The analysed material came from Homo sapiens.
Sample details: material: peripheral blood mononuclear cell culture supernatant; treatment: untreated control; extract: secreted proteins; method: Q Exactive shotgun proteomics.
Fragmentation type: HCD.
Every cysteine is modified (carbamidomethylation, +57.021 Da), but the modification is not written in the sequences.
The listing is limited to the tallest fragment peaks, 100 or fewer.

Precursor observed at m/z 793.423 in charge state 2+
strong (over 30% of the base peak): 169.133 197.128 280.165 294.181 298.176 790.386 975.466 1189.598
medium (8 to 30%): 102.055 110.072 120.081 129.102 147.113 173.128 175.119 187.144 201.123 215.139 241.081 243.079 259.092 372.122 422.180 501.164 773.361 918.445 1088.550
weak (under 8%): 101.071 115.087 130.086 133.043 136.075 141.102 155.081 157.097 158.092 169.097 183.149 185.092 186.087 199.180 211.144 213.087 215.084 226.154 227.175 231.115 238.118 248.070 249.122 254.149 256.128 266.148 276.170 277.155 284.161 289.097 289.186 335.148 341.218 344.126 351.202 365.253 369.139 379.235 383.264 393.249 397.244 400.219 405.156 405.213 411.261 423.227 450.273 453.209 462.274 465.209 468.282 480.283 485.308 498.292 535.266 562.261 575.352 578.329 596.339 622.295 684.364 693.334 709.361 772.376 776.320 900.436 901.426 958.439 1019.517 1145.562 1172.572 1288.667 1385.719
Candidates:
1. SLPVTLGQPASISCR	confident, 99%
Modifications: only the fixed ones; Theoretical neutral mass: 1584.8294 Da; Explained intensity: 66%; Measured neutral mass: 1584.831 Da; Residues whose order the peaks leave open: S1-L2
Peak labels: 101.071 [Q immonium]; 133.043 [C(cam) immonium]; 141.102 [int. PA-CO]; 158.092 [y1-NH3]; 169.097 [int. PA]; 169.133 [int. PV-CO]; 173.128 [a2]; 175.119 [y1]; 183.149 [int. LP-CO]; 186.087 [int. GQ]; 187.144 [int. TL-CO]; 197.128 [int. PV]; 201.123 [b2]; 211.144 [int. LP]; 215.139 [int. TL]; 238.118 [int. PAS-H2O]; 248.070 [int. SC]; 256.128 [int. PAS]; 280.165 [b3-H2O]; 298.176 [b3]; 335.148 [y2]; 379.235 [b4-H2O]; 397.244 [b4]; 400.219 [int. TLGQ]; 405.156 [y3-NH3]; 411.261 [int. LPVT]; 422.180 [y3]; 468.282 [int. PVTLG]; 480.283 [b5-H2O]; 498.292 [b5]; 535.266 [y4]; 596.339 [int. PVTLGQ]; 622.295 [y5]; 684.364 [y13-H2O 2+]; 693.334 [y6]; 772.376 [y7-H2O]; 773.361 [y7-NH3]; 790.386 [y7]; 900.436 [y8-H2O]; 901.426 [y8-NH3]; 918.445 [y8]; 958.439 [y9-NH3]; 975.466 [y9]; 1088.550 [y10]; 1172.572 [y11-NH3]; 1189.598 [y11]; 1288.667 [y12]; 1385.719 [y13]